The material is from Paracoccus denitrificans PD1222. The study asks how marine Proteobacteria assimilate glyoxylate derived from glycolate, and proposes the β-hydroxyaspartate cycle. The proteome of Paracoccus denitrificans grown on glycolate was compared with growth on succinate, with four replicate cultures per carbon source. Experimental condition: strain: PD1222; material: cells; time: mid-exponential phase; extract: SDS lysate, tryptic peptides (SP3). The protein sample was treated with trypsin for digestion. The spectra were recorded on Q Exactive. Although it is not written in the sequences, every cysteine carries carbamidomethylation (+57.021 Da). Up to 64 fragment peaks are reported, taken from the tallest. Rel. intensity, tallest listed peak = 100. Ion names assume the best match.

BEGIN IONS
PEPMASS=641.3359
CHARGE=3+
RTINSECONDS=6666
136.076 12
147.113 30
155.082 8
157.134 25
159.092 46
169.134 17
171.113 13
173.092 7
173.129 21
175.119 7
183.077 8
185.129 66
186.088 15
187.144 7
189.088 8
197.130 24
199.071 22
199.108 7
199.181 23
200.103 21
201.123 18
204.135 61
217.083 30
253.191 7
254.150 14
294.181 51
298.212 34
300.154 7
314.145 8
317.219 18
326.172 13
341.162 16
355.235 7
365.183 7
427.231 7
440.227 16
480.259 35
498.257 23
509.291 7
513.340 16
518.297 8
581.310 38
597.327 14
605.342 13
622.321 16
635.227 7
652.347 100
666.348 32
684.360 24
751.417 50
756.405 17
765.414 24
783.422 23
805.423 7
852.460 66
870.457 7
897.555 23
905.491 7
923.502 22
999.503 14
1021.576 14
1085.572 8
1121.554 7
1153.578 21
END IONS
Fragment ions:
* 147.113 = y1 +K
* 294.181 = y2 +F
* 480.259 = y3 +W
* 581.310 = y4 +T
* 652.347 = y5 +A
* 751.417 = y6 +V
* 852.460 = y7 +T
* 923.502 = y8 +A
* 197.130 = b2 +VP
* 597.327 = b6
* 684.360 = b7 +S
* 783.422 = b8 +V
* 870.457 = b9 +S
* 999.503 = b10 +E
* 905.491 = y8-H2O
* 1121.554 = y10-H2O
* 666.348 = b7-H2O
* 765.414 = b8-H2O
* 1153.578 = b12-H2O
* 169.134 = a2
* 155.082 = internal AT-H2O
* 171.113 = internal LG
* 173.092 = internal AT
* 173.129 = internal TV-CO
* 189.088 = internal ES-CO
* 199.071 = internal ES-H2O
* 199.108 = internal PT
* 201.123 = internal TV
* 217.083 = internal ES
* 300.154 = internal LGE
* 498.257 = internal PTLGE
* 159.092 = imm W
Shortlist:
#1 VPTLGESVSEATVATWFK (near certain)
Protein: Dihydrolipoyllysine-residue succinyltransferase component of 2-oxoglutarate dehydrogenase complex (Pden_0554, A1AZH2) | Species: Paracoccus denitrificans | Order taken from the database: V1-P2, T3-E6